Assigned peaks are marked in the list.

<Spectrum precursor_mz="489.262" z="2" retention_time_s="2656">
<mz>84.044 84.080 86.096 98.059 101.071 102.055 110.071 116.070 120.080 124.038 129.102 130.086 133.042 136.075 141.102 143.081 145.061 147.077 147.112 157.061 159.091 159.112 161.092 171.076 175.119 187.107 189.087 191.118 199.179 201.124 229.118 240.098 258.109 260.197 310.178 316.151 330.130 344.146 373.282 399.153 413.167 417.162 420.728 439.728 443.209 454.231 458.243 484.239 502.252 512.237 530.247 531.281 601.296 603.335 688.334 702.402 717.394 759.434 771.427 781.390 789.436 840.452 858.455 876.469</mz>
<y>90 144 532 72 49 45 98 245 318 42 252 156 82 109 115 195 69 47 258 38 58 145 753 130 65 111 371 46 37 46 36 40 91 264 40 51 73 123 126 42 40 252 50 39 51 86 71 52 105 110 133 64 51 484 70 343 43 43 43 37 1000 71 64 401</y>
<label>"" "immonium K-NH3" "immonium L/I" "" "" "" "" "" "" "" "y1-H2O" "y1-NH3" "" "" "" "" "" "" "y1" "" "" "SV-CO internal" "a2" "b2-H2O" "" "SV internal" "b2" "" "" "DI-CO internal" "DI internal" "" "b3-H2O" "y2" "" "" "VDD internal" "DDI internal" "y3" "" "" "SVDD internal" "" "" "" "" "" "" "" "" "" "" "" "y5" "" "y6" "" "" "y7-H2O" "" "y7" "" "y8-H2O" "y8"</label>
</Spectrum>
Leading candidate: TSSVDDILK
Confidence in the match: 0.99
Could also be: none
PTMs: none
Formula: C41H72N10O17
Calculated mass: 976.5077 Da
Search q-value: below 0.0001
Protein: phosphatidylserine decarboxylase (TGME49_269920, S8F4I9)
Precursor neutral mass: 976.509 Da

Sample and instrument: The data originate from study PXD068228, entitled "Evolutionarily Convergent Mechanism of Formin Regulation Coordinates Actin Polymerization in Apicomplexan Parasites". The sample under study is from Toxoplasma gondii ME49. Experimental condition: strain: ME49; extract: in-gel tryptic digest. Digested with trypsin. Analysis was carried out on Orbitrap Eclipse.